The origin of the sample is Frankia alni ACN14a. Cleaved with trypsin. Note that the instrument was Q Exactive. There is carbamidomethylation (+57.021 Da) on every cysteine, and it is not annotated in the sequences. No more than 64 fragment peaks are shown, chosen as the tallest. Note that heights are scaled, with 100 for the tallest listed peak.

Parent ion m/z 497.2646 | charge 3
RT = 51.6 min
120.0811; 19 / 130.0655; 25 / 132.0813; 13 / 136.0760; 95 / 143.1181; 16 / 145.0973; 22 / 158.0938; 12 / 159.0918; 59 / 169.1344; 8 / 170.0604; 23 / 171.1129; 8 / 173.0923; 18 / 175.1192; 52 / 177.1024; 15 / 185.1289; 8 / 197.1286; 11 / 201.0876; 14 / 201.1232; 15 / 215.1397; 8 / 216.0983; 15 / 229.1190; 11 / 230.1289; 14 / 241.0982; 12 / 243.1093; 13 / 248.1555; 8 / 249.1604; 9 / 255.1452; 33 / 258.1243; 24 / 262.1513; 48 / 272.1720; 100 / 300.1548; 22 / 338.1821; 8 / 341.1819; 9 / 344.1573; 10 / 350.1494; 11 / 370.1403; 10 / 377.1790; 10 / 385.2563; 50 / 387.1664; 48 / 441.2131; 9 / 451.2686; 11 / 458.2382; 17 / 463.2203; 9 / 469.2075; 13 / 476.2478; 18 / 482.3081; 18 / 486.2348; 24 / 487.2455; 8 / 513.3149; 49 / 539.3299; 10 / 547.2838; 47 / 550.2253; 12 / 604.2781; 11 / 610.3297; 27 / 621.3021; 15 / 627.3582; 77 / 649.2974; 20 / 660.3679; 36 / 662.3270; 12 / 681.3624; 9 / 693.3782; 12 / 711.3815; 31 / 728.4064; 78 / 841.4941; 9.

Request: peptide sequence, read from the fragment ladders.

Precursor m/z 497.2646 at 3+ works out to 1488.772 Da neutral mass.

Take water plus a proton (19.018) as the start and read the y series from the C-terminus:
y1 175.1192: +156.1014 = R
y2 272.1720: +97.0528 = P
y3 385.2563: +113.0843 = L/I
y4 513.3149: +128.0586 = Q
y5 627.3582: +114.0433 = N
y6 728.4064: +101.0482 = T
y7 841.4941: +113.0877 = L/I
How far from the last y ion to MH+? 648.29 = unidentified residues

Series: b; read from: N-terminus; start: a proton (1.007):
b2 258.1243: +257.1170 = a gap (could be A + W, or E + Q, in either order)
b3 387.1664: +129.0421 = E
b4 486.2348: +99.0684 = V
b5 649.2974: +163.0626 = Y

Together the steps give <gap 257.1170>EVYLTNQLPR, with each open stretch written as its mass. L is written for L/I.

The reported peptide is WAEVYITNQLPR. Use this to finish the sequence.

The gap of 257.1170 is WA, calculated 257.116.
Whole peptide: calculated 1488.773 Da, measured 1488.772.

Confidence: secure
Matched peaks:
| m/z | ion |
|---|---|
| 136.08 | Imm-Y |
| 158.09 | y1-NH3 |
| 159.09 | Imm-W |
| 173.09 | AE-CO internal |
| 175.12 | y1 |
| 197.13 | IT-H2O internal |
| 201.09 | AE internal |
| 201.12 | EV-CO internal |
| 215.14 | IT internal |
| 216.10 | TN internal |
| 229.12 | EV internal |
| 230.13 | a2 |
| 243.11 | NQ internal |
| 255.15 | y2-NH3 |
| 258.12 | b2 |
| 272.17 | y2 |
| 300.15 | AEV internal |
| 344.16 | TNQ internal |
| 385.26 | y3 |
| 387.17 | b3 |
| 458.24 | a4 |
| 463.22 | AEVY internal |
| 486.23 | b4 |
| 513.31 | y4 |
| 610.33 | y5-NH3 |
| 621.30 | a5 |
| 627.36 | y5 |
| 649.30 | b5 |
| 711.38 | y6-NH3 |
| 728.41 | y6 |
| 841.49 | y7 |